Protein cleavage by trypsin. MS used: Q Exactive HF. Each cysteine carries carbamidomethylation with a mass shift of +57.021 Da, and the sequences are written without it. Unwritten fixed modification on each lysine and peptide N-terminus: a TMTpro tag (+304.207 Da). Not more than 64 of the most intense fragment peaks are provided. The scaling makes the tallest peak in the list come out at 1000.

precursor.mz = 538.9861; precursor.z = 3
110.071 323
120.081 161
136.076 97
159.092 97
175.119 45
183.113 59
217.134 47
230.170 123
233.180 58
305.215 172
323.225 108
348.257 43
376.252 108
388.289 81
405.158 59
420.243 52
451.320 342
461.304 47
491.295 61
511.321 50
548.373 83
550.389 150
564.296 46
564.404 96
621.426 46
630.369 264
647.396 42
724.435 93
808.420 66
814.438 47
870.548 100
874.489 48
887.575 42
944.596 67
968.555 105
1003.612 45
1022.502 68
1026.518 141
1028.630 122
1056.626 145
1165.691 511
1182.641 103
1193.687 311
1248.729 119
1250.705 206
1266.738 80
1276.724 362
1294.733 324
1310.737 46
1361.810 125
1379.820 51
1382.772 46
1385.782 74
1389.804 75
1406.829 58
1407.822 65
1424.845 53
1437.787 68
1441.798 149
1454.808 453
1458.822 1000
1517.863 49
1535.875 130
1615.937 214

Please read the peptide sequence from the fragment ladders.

A precursor at m/z 538.9861 with charge 3+ means a neutral mass of 1613.936 Da.

y fragments, read from the C-terminus, starting with one water and one proton (19.018):
y1 451.320: +432.302 = K(+304.21)
y2 564.404: +113.084 = L/I
y3 724.435: +160.031 = C(+57.02)
y5 968.555: +244.120 = tentatively F + P, or L/I + M, order unknown
How far from the last y ion to MH+? 646.39 = tentatively R + W, after taking off the terminal +304.21, order unknown

The b series goes from the N-terminus, and its starting value is a proton (1.007):
b1 491.295: +490.288 = W with the terminal +304.21
b2 647.396: +156.101 = R

From these steps alone: WR[gap 244.120]CLK. I and L are not distinguished.

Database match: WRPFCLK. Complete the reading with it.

- PF: calculated 244.121, observed 244.120
Peptide mass: 1613.936 Da (calculated).

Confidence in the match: strong
Labelled peaks: 451.320 [y1 +K], 564.404 [y2 +L], 724.435 [y3 +C], 968.555 [y5 +PF], 491.295 [b1 +W], 647.396 [b2 +R], 630.369 [b2-NH3], 874.489 [b4-NH3], 120.081 [imm(F)], 159.092 [imm(W)], 305.215 [whole tag]